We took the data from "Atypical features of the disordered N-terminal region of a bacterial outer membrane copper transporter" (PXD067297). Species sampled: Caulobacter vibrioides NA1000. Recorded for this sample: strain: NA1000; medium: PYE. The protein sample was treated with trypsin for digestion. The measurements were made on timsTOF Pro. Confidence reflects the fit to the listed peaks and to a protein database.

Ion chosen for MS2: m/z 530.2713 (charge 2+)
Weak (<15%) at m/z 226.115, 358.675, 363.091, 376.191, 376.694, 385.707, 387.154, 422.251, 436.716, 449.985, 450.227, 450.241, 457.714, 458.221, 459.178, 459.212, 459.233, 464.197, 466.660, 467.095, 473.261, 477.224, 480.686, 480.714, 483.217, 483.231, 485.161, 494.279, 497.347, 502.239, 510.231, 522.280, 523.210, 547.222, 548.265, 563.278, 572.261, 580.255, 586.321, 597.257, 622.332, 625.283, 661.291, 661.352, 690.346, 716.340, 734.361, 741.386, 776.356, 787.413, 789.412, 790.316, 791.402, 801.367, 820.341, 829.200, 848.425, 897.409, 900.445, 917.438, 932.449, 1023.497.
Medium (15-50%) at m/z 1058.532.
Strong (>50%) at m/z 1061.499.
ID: AAQQIADGSAK
How sure: strong, 85%
Other possibilities: anything else (very weak, 15%)
Theoretical neutral mass: 1058.5356 Da; Bond coverage: 5 of 10; Protein's organism: Caulobacter vibrioides; Cleavage: one end was not made by the enzyme; Stretches of unproven order: D7-K11
Fragment ions:
ion	m/z
y5	477.224
y6	548.265
y7	661.352
y8	789.412
y9(2+)	459.233
y5-H2O	459.212
y9-NH3	900.445
y9-H2O(2+)	450.227
b5-H2O	494.279